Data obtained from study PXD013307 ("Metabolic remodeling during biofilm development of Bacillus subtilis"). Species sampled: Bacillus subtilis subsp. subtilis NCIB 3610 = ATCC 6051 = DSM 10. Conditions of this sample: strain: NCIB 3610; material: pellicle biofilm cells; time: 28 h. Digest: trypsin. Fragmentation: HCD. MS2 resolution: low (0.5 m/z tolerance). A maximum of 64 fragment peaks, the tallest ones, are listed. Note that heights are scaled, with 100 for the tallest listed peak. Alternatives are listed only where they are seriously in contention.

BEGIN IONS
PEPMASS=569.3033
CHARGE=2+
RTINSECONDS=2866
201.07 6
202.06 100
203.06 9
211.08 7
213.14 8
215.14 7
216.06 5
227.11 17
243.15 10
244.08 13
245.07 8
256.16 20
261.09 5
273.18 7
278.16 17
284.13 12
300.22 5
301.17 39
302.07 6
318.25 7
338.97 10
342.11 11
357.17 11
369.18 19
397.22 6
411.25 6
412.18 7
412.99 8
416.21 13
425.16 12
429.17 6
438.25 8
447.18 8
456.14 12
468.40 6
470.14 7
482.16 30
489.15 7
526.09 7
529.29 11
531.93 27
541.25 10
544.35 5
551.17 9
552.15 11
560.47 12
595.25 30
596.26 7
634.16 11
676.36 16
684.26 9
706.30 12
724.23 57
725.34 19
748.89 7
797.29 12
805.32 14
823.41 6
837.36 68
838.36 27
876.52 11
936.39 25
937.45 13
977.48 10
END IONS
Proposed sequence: SNVLEIGFMK (confident, 99%)
Monoisotopic mass: 1136.5900 Da; Precursor mass error: +1.8 ppm; Share of listed intensity explained: 54%
Fragment assignments:
  278.16 y2
  425.16 y3
  482.16 y4
  595.25 y5
  724.23 y6
  837.36 y7
  936.39 y8
  202.06 b2
  301.17 b3
  261.09 y2-NH3
  706.30 y6-H2O
  284.13 b3-NH3
  397.22 b4-NH3
  526.09 b5-NH3
  273.18 a3
  560.47 precursor-H2O^2
  596.26 y5 iso1
  725.34 y6 iso1
  838.36 y7 iso1
  937.45 y8 iso1